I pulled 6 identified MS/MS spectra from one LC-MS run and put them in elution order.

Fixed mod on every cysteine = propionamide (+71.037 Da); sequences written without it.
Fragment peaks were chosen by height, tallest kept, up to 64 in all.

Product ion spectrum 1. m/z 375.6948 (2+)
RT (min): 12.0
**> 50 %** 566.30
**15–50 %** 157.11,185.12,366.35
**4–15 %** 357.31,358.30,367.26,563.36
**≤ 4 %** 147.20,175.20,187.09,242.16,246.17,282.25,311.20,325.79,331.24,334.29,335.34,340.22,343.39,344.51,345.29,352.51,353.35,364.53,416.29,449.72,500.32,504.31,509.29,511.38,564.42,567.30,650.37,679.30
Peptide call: AIGCSTK 99%
Ion assignments:
  566.30 y_5
  340.22 y_6^2+ +I
  185.12 b_2 +AI
  416.29 b_4 +GC
  157.11 a_2
  366.35 parent-18^2+
  567.30 y_5 13C

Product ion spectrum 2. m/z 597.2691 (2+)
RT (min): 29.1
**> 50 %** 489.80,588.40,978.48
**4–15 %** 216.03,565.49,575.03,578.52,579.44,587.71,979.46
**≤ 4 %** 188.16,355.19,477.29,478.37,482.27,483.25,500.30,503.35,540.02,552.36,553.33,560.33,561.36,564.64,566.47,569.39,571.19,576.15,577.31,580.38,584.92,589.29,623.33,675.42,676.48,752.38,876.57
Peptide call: NTPEEEEFAK 90%
Ion assignments:
  978.48 y_8
  489.80 y_8^2+
  216.03 b_2 +NT
  553.33 b_5-18
  188.16 a_2
  588.40 parent-18^2+
  979.46 y_8 13C

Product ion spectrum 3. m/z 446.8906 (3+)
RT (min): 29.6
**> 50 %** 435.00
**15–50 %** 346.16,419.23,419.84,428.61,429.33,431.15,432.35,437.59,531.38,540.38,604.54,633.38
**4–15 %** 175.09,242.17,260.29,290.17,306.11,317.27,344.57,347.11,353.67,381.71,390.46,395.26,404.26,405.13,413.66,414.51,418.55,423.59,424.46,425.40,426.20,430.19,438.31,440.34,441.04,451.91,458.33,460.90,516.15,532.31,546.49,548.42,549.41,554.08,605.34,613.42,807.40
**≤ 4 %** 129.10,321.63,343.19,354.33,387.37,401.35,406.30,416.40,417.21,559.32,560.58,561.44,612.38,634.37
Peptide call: LKTDTM(ox)TLEDR 99%
Ion assignments:
  175.09 y_1 +R
  290.17 y_2 +D
  419.23 y_3 +E
  633.38 y_5 +TL
  317.27 y_5^2+
  549.41 y_9^2+
  613.42 y_10^2+ +K
  242.17 b_2 +LK
  343.19 b_3 +T
  458.33 b_4 +D
  559.32 b_5 +T
  353.67 b_6^2+ +M(ox)
  807.40 b_7 +T
  404.26 b_7^2+
  460.90 b_8^2+ +L
  381.71 y_6-18^2+
  432.35 y_7-18^2+
  540.38 y_9-18^2+
  604.54 y_10-18^2+
  440.34 b_4-18
  395.26 b_7-18^2+
  634.37 y_5 13C

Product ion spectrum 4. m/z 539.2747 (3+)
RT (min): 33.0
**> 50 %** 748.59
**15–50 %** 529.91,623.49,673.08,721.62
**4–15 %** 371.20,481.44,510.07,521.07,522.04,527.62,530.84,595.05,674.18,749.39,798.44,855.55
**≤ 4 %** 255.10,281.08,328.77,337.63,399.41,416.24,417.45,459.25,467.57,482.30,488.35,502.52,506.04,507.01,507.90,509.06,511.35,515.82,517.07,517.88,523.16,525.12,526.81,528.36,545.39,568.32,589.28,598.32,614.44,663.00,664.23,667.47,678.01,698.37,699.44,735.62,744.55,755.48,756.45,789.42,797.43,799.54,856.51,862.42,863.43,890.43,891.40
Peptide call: CPVGVATQDEELRK 99%
Ion assignments:
  789.42 y_6
  623.49 y_11^2+
  673.08 y_12^2+ +V
  721.62 y_13^2+ +P
  371.20 b_3 +CPV

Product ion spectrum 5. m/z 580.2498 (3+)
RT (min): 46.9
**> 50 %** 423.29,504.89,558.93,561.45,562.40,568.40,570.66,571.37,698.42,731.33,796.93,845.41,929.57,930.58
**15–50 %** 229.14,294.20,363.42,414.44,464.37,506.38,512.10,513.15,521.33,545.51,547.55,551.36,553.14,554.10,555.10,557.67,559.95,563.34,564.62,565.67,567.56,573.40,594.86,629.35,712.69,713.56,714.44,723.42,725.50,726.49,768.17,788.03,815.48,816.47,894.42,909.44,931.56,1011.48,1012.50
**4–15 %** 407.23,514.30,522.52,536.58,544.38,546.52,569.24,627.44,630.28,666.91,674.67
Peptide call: KNDEDEYM(ox)M(ox)SGLFK 99%
Ion assignments:
  294.20 y_2 +FK
  407.23 y_3 +L
  464.37 y_4 +G
  551.36 y_5 +S
  698.42 y_6 +M(ox)
  845.41 y_7 +M(ox)
  423.29 y_7^2+
  504.89 y_8^2+ +Y
  731.33 b_6
  894.42 b_7 +Y
  521.33 b_8^2+ +M(ox)
  594.86 b_9^2+ +M(ox)
  666.91 b_11^2+ +SG
  723.42 b_12^2+ +L
  796.93 b_13^2+ +F
  629.35 b_10-18^2+

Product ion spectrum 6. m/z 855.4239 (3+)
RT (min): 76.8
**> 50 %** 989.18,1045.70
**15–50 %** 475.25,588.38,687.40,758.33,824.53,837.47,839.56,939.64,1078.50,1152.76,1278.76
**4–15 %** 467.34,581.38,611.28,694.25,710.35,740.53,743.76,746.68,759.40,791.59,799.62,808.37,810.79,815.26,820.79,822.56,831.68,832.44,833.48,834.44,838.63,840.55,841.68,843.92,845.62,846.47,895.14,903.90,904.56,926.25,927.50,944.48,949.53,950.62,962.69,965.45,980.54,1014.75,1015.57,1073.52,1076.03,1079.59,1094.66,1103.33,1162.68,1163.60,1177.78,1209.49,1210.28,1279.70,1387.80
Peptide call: VESVEDVVSEGQEVEVYVLDVNK 90%
Ion assignments:
  475.25 y_4
  588.38 y_5 +L
  687.40 y_6 +V
  949.53 y_8 +VY
  1078.50 y_9 +E
  1177.78 y_10 +V
  746.68 y_13^2+ +GQE
  810.79 y_14^2+ +E
  903.90 y_16^2+ +VS
  758.33 b_7
  944.48 b_9 +VS
  1073.52 b_10 +E
  694.25 b_13^2+ +GQE
  743.76 b_14^2+ +V
  808.37 b_15^2+ +E
  939.64 b_17^2+ +VY
  989.18 b_18^2+ +V
  1045.70 b_19^2+ +L
  1103.33 b_20^2+ +D
  1152.76 b_21^2+ +V
  1209.49 b_22^2+ +N
  833.48 y_7-17
  834.44 y_7-17 13C
  1079.59 y_9 13C

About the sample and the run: This one is from Clostridioides difficile 630. The study establishes 15N metabolic labeling for relative protein quantification in Clostridioides difficile 630Δerm. Cytosolic proteomes of cells grown in complex medium (BHI) and two minimal media (CDMM, CDCM), harvested in late exponential and early stationary phase in biological triplicates, were spiked with a 15N-labelled heavy standard and compared with label-free quantification (NSAF, LFQ). Proteolysis was carried out with trypsin. Instrument and fragmentation method: LTQ Orbitrap Velos, CID. Expect fragment mass errors of up to 0.5 m/z.